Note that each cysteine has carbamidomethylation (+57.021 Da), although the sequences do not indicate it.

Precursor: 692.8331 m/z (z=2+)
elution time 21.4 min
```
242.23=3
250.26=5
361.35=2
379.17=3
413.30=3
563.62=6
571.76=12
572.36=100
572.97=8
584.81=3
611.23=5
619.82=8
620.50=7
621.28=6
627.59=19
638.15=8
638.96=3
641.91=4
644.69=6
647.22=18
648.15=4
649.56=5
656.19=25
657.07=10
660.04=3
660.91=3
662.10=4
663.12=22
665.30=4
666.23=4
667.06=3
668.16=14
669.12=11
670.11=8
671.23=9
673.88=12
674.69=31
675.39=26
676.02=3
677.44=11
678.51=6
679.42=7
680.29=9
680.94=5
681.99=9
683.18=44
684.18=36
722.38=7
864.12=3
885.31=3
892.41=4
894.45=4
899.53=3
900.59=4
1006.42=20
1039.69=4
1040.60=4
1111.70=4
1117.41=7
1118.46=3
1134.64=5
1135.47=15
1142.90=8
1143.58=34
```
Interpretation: IQHNNDYSYPK[Label:13C(6)], 99%
PTMs: a heavy SILAC label on K11; Formula: C55[13C]6H87N17O20; Error: +0.1 ppm; Share of listed intensity explained: 33%; Bonds covered: 7 of 10; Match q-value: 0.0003; Taxon: Mus musculus; Residues the ladder does not order: I1-Q2, N5-D6, P10-K11
Interpreted peaks: {"y2": 250.26, "y3": 413.30, "y5": 663.12, "y7": 892.41, "y8": 1006.42, "y9": 1143.58, "y9^2": 572.36, "b2": 242.23, "b3": 379.17, "b6": 722.38, "b7": 885.31, "b9": 1135.47, "b9-H2O": 1117.41}

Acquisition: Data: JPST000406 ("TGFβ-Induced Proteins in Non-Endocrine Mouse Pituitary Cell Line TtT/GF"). Sample organism: Mus musculus. Sample conditions: strain: TtT/GF; material: cultured cells; silac mix: vehicle (light) and SB431542 TGFβ receptor I inhibitor (heavy); fraction: fraction 15. The protein sample was treated with trypsin for digestion. MS instrument: LTQ Orbitrap. Fragment tolerance: 0.5 m/z.